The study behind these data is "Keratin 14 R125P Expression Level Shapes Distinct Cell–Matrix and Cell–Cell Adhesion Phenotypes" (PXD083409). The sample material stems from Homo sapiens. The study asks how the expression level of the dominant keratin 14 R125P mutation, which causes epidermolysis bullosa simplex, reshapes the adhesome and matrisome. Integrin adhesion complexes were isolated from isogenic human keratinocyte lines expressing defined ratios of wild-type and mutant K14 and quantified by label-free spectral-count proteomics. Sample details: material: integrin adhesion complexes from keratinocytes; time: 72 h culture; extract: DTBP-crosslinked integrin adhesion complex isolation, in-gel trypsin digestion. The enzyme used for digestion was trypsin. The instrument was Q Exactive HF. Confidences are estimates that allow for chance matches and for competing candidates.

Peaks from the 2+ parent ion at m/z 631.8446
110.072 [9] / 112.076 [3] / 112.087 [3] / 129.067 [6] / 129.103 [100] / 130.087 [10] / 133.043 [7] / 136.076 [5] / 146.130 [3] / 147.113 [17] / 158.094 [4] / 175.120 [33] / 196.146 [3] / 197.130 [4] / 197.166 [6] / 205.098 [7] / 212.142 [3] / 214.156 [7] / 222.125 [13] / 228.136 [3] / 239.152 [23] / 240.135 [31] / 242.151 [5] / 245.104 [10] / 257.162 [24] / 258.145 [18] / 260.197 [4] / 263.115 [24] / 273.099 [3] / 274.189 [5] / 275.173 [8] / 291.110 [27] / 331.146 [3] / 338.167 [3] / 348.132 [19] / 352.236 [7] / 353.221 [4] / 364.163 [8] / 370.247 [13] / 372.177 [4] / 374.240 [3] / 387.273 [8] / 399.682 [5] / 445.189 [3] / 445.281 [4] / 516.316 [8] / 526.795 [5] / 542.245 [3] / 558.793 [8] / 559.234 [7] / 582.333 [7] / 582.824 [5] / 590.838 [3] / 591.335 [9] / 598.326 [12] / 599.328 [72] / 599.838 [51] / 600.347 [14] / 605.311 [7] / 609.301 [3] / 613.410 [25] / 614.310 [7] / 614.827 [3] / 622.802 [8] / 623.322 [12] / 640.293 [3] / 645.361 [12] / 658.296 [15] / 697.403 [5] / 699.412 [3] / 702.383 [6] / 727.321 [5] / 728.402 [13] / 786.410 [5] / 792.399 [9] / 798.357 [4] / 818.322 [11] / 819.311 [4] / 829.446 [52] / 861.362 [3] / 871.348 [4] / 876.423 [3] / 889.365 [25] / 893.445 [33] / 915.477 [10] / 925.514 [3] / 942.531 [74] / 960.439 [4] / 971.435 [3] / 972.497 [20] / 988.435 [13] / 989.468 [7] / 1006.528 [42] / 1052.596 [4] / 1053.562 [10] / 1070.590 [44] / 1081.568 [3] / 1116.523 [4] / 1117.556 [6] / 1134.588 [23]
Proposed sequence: KQITM[Oxidation]EELVR, firm
Molecular formula: C53H95N15O18S
Mass error: +3.7 ppm
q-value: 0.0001
From protein: Plectin (PLEC, Q15149)
Position in protein: 4027-4036
Residues whose order the peaks leave open: none
Peak identities: 112.087 (imm(R-NH3)) | 158.094 (y1-NH3) | 175.120 (y1) | 239.152 (b2-H2O) | 240.135 (b2-NH3) | 257.162 (b2) | 274.189 (y2) | 352.236 (b3-H2O) | 353.221 (b3-NH3) | 370.247 (b3) | 372.177 (int(EEL)) | 387.273 (y3) | 516.316 (y4) | 558.793 (y9-H2O²⁺) | 645.361 (y5) | 728.402 (y6-CH4SO) | 792.399 (y6) | 829.446 (y7-CH4SO) | 876.423 (b7) | 893.445 (y7) | 942.531 (y8-CH4SO) | 1006.528 (y8) | 1070.590 (y9-CH4SO) | 1117.556 (y9-NH3) | 1134.588 (y9)